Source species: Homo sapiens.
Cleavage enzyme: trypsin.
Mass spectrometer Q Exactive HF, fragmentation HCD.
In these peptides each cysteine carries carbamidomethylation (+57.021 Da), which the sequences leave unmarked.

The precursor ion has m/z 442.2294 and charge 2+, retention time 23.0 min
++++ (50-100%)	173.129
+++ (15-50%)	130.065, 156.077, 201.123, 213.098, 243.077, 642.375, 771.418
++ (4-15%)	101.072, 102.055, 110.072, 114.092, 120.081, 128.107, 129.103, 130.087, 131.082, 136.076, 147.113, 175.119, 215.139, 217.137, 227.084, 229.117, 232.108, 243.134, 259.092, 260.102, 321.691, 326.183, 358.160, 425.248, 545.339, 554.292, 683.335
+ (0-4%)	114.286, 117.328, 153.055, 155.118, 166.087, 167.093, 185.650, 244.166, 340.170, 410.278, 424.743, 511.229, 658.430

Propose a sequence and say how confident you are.
  TVEEVLGH (confident)

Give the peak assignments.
{"173.129": "a2", "156.077": "y1", "213.098": "y2", "201.123": "b2", "110.072": "H immonium", "326.183": "y3", "683.335": "y6", "259.092": "EE internal", "358.160": "VEE internal", "102.055": "E immonium", "425.248": "y4", "229.117": "VE internal", "554.292": "y5"}

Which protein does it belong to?
Sarcoplasmic/endoplasmic reticulum calcium ATPase 2 (ATP2A2, P16615), residues 8 to 15.

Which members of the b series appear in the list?
b2.

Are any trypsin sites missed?
Count: 0.

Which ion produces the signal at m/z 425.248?
m/z 425.248 is labelled y4, which refers to the last 4 residues (VLGH), charge 1+.